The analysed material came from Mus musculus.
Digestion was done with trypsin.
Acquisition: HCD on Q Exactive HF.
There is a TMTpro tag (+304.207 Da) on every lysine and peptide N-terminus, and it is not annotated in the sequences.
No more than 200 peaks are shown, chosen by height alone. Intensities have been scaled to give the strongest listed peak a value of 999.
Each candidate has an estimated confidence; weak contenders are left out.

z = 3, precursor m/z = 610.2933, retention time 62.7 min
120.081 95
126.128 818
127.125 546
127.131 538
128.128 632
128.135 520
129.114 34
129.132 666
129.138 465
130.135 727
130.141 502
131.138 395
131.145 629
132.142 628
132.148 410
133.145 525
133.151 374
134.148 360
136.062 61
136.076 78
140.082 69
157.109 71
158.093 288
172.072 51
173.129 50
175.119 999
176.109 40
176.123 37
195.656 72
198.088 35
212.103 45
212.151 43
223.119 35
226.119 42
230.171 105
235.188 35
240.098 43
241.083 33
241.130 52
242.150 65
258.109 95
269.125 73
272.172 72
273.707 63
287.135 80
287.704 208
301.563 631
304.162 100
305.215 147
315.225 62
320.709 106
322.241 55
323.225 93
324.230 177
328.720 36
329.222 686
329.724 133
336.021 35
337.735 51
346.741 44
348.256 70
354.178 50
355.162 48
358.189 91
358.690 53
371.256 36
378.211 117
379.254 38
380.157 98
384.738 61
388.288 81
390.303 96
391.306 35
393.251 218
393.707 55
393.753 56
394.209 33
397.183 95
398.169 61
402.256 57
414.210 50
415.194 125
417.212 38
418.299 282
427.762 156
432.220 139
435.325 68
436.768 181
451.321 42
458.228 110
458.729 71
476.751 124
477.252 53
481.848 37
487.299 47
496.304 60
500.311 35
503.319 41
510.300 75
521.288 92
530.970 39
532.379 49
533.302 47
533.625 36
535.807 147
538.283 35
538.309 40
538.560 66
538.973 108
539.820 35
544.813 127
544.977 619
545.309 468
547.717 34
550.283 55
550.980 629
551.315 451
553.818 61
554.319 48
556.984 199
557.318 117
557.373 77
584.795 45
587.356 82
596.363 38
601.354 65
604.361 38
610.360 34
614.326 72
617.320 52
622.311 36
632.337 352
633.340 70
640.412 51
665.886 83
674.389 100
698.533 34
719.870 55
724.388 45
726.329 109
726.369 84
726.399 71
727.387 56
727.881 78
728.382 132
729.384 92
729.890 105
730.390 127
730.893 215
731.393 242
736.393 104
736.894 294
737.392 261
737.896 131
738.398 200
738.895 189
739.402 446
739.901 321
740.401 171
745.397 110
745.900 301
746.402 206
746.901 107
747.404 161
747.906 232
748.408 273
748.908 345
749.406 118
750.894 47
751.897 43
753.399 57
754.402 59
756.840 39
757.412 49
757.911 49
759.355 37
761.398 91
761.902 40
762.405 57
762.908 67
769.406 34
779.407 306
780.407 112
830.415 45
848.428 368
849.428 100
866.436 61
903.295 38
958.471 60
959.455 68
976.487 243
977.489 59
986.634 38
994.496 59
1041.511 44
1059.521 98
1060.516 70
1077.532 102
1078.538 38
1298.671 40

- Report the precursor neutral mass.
  1827.858 Da; that is (m/z − 1.00728) times 3.

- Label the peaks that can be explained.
  175.119 [y1], 304.162 [y2], 432.220 [y3], 632.337 [y5], 779.407 [y6], 418.299 [b1], 287.704 [b2++], 378.211 [b3++], 157.109 [y1-H2O], 158.093 [y1-NH3], 287.135 [y2-NH3], 414.210 [y3-H2O], 415.194 [y3-NH3], 614.326 [y5-H2O], 761.398 [y6-H2O], 848.428 [y7-H3PO4], 976.487 [y8-H3PO4], 557.373 [b2-NH3], 329.222 [b3-H3PO4++], 393.251 [b4-H3PO4++], 476.751 [b5-H3PO4++], 550.283 [b6-H3PO4++], 390.303 [a1], 458.228 [SLQE internal], 120.081 [immonium F], 129.114 [immonium R], 305.215 [whole tag], 126.128 [reporter], 127.125 [reporter], 127.131 [reporter], 128.128 [reporter], 128.135 [reporter], 129.132 [reporter], 129.138 [reporter], 130.135 [reporter], 130.141 [reporter], 131.138 [reporter], 131.145 [reporter], 132.142 [reporter], 132.148 [reporter], 133.145 [reporter], 133.151 [reporter], 134.148 [reporter], 176.123 [y1 isotope], 329.724 [b3-H3PO4++ isotope], 391.306 [a1 isotope], 393.753 [b4-H3PO4++ isotope], 477.252 [b5-H3PO4++ isotope], 633.340 [y5 isotope], 762.405 [y6-H2O isotope], 780.407 [y6 isotope], 849.428 [y7-H3PO4 isotope], 977.489 [y8-H3PO4 isotope]

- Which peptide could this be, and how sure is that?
  IRT[+79.9663]QS[+79.9663]FSLQER
Confidence: 0.99
Also possible: none found

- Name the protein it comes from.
  Nitric oxide synthase 3 (Nos3, P70313), residues 1172 to 1182.

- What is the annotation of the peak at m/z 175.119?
  The identity of the m/z 175.119 peak is y1: the last residue (R), charge 1+.